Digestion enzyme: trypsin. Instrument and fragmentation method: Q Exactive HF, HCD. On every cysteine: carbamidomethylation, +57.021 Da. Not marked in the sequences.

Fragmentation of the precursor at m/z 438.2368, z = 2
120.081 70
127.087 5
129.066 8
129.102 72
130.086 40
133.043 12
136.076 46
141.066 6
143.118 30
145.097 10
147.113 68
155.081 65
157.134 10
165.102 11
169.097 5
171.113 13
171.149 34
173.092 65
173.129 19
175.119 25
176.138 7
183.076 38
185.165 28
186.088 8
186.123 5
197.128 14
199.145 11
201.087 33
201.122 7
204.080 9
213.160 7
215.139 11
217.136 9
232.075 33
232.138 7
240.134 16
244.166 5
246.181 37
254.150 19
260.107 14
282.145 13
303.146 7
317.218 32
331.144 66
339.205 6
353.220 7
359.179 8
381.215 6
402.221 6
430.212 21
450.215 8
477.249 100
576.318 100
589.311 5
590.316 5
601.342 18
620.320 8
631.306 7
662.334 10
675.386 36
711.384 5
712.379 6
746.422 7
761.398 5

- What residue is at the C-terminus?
  K, lysine.

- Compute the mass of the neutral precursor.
  The m/z less the proton mass (1.00728), all multiplied by 2, is 874.459 Da.

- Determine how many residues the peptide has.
  Residue count: 8.

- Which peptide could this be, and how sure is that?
  EAVVCAVK
Probability: 99%
Close rivals: none

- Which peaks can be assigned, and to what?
  129.102 y1-H2O | 130.086 y1-NH3 | 133.043 immonium C(cam) | 143.118 internal AV-CO | 147.113 y1 | 171.113 internal AV | 171.149 internal VV-CO | 173.092 a2 | 183.076 b2-H2O | 199.145 internal VV | 201.087 b2 | 204.080 internal CA-CO | 232.075 internal CA | 246.181 y2 | 260.107 internal VC | 282.145 b3-H2O | 317.218 y3 | 331.144 internal VCA | 381.215 b4-H2O | 430.212 internal AVVC | 477.249 y4 | 576.318 y5 | 675.386 y6 | 746.422 y7